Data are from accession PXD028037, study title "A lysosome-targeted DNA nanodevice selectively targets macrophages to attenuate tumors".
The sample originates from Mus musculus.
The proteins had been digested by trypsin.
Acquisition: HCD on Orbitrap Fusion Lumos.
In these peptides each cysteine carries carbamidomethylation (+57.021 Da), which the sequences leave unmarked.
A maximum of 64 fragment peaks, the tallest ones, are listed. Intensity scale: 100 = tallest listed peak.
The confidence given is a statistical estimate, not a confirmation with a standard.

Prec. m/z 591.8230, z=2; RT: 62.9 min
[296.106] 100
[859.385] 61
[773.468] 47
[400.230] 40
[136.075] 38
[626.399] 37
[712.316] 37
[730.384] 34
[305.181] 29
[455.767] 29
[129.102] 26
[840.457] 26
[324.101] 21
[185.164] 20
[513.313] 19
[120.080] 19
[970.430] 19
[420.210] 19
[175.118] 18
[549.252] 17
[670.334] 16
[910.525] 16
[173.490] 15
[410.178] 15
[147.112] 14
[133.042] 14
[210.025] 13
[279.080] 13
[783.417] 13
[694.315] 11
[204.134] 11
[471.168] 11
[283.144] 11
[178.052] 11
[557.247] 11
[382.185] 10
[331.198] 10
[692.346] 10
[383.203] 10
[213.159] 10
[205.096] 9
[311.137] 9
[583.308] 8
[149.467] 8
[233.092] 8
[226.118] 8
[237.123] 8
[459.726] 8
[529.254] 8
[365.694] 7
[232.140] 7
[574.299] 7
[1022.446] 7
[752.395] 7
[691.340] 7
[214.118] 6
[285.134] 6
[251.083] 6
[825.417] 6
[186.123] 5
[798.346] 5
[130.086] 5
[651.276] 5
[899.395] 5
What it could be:
* SGQHFLIPQR (very high)
Calculated mass: 1181.6305 Da
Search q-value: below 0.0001
From protein: ARF GTPase-activating protein GIT2 (Git2, Q9JLQ2)
Order not fixed by the main ion series: S1-Q3, P8-Q9
Matched peaks: 120.080 (imm(F)); 175.118 (y1+); 382.185 (a4+); 383.203 (y3-NH3+); 400.230 (y3+); 410.178 (b4+); 455.767 (y7++); 513.313 (y4+); 529.254 (a5+); 557.247 (b5+); 583.308 (p-NH3++); 626.399 (y5+); 670.334 (b6+); 773.468 (y6+); 783.417 (b7+); 910.525 (y7+)
Likely co-fragmented peptide: VIATFACSGEK, 2+, precursor 591.79. Ions: 147.112 (y1+); 213.159 (b2+); 420.210 (y4+); 651.276 (y6+); 798.346 (y7+); 899.395 (y8+); 970.430 (y9+)